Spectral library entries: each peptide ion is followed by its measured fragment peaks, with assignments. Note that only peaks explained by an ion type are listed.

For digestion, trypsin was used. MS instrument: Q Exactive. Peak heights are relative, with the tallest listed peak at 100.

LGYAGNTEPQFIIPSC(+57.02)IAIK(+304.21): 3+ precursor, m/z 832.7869
1291.617; 5.8 "b12+" | 1178.549; 13.2 "b11+" | 1161.530; 7.7 "b11-NH3+" | 1092.635; 45.4 "y7+" |
1031.479; 24.6 "b10+" | 1014.450; 7.1 "b10-NH3+" | 995.583; 8.4 "y6+" | 908.553; 9.2 "y5+" |
806.367; 20.0 "b8+" | 789.344; 23.1 "b8-NH3+" | 788.343; 11.5 "b8-H2O+" | 748.521; 15.9 "y4+" |
635.436; 62.5 "y3+" | 599.355; 8.0 "internal PQFII" | 564.399; 52.2 "y2+" | 559.248; 6.9 "b6-NH3+" |
546.823; 12.5 "y7++" | 529.245; 20.5 "internal PSC(+57.02)IA" | 486.271; 21.0 "internal PQFI" | 458.207; 13.9 "internal IPSC(+57.02)" |
451.315; 100.0 "y1+" | 373.187; 30.5 "internal PQF" | 345.123; 39.5 "internal PSC(+57.02)" | 334.176; 9.7 "b3+" |
327.112; 40.4 "internal PSC(+57.02)-H2O" | 305.210; 11.0 "whole tag" | 274.122; 5.6 "internal C(+57.02)I" | 248.070; 7.1 "internal SC(+57.02)" |
246.127; 15.8 "internal C(+57.02)I-CO" | 226.119; 49.6 "internal PQ" | 198.123; 7.0 "internal PQ-CO" | 185.092; 15.8 "internal PS" |
157.097; 13.5 "internal PS-CO" | 136.076; 31.9 "immonium Y" | 133.043; 21.0 "immonium C(cam)" | 101.071; 5.8 "immonium Q"
Reliability: 99%

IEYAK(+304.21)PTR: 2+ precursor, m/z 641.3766
1168.666; 22.2 "y7+" | 1039.613; 46.2 "y6+" | 909.533; 12.8 "b5+" | 876.554; 29.0 "y5+" |
805.515; 16.9 "y4+" | 667.400; 11.0 "internal YAK(+304.21)" | 584.831; 34.5 "y7++" | 575.825; 7.6 "y7-H2O++" |
520.310; 66.4 "y6++" | 438.781; 13.1 "y5++" | 406.195; 15.4 "b3+" | 373.218; 100.0 "y3+" |
356.192; 38.3 "y3-NH3+" | 259.139; 11.2 "y2-NH3+" | 243.133; 74.9 "b2+" | 215.138; 65.6 "a2+" |
199.107; 8.6 "internal PT" | 175.118; 60.7 "y1+" | 158.092; 7.6 "y1-NH3+" | 136.075; 53.3 "immonium Y" |
112.087; 10.4 "immonium R-NH3" | 102.055; 10.8 "immonium E"
Reliability: 99%

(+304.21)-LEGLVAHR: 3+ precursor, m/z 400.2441
781.424; 19.2 "y7+" | 717.439; 17.7 "b4+" | 689.443; 15.3 "a4+" | 652.387; 37.2 "y6+" |
604.356; 85.3 "b3+" | 547.333; 24.8 "b2+" | 482.282; 92.2 "y4+" | 418.293; 88.6 "b1+" |
390.300; 9.8 "a1+" | 383.213; 100.0 "y3+" | 366.185; 17.0 "y3-NH3+" | 312.176; 29.4 "y2+" |
295.150; 26.0 "y2-NH3+" | 241.644; 5.0 "y4++" | 209.102; 23.9 "internal AH" | 192.111; 5.9 "y3++" |
181.107; 6.8 "internal AH-CO" | 175.118; 92.4 "y1+" | 158.092; 9.8 "y1-NH3+" | 156.592; 6.3 "y2++" |
112.087; 4.5 "immonium R-NH3" | 110.071; 46.7 "immonium H" | 102.055; 50.8 "immonium E"
Reliability: 99%

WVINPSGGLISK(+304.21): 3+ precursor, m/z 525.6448
924.497; 3.4 "b9+" | 811.409; 14.6 "b8+" | 794.379; 8.6 "b8-NH3+" | 697.362; 4.4 "b6+" |
651.432; 21.3 "y3+" | 538.347; 100.0 "y2+" | 513.282; 10.4 "b4+" | 451.315; 63.0 "y1+" |
299.134; 15.0 "internal NPS" | 286.155; 25.7 "b2+" | 269.676; 3.2 "y2++" | 258.160; 40.2 "a2+" |
228.134; 11.2 "internal IN" | 212.102; 7.7 "internal NP" | 201.123; 3.6 "internal IS" | 185.092; 3.6 "internal PS" |
159.092; 23.3 "immonium W" | 157.097; 7.1 "internal PS-CO"
Reliability: 99%

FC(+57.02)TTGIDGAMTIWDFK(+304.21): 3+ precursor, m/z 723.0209
923.390; 7.0 "b9+" | 899.490; 37.7 "y4+" | 852.358; 6.0 "b8+" | 713.408; 48.0 "y3+" |
598.382; 65.9 "y2+" | 567.222; 6.6 "b5+" | 451.315; 55.2 "y1+" | 409.155; 3.6 "b3+" |
308.105; 14.6 "b2+" | 305.210; 12.9 "whole tag" | 244.092; 8.1 "internal DGA" | 159.092; 100.0 "immonium W" |
133.043; 8.3 "immonium C(cam)" | 104.053; 34.4 "immonium M"
Reliability: 99%